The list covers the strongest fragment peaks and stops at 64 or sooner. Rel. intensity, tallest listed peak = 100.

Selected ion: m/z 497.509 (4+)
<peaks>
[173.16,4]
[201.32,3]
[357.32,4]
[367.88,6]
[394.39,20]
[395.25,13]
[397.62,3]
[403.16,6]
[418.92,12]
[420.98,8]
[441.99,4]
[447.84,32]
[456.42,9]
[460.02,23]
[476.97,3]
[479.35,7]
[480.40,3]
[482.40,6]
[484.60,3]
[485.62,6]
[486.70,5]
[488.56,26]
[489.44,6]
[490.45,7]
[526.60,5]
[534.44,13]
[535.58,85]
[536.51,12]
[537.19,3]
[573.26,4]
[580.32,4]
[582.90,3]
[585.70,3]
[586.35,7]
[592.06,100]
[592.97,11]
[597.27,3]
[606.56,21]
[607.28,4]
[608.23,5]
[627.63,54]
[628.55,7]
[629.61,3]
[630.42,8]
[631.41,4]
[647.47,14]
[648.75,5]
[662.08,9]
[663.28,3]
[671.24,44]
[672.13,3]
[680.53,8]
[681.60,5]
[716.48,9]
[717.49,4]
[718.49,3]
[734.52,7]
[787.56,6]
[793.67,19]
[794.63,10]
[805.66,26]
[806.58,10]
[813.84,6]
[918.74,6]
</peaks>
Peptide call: VDFGDISALASALEEHGKK (0.99)
Formula: C87H139N23O30; Intensity explained: 62%; Bond coverage: 7 of 18; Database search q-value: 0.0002; Precursor neutral mass: 1986.007 Da
Fragment annotation: 420.98 (y7++) | 456.42 (y8++) | 535.58 (y10++) | 627.63 (y12++) | 418.92 (y12+++) | 671.24 (y13++) | 447.84 (y13+++) | 534.44 (b5) | 647.47 (b6) | 734.52 (b7) | 805.66 (b8) | 918.74 (b9) | 460.02 (b9++) | 662.08 (y13-H2O++) | 716.48 (b7-H2O) | 787.56 (b8-H2O) | 592.06 (y11++ or y17+++) | 630.42 (y18+++ or b6-NH3) | 717.49 (b7-H2O M+1) | 806.58 (b8 M+1)

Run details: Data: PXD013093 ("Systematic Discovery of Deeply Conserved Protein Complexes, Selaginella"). Source organism: Selaginella moellendorffii. Recorded for this sample: run type: fraction series; material: green tissue; extract: native protein extract, size exclusion chromatography; fraction: SEC fraction 23. The enzyme used for digestion was trypsin. The measurements were made on Orbitrap Fusion Lumos. Fragment masses are of low resolution, good to about 0.5 m/z.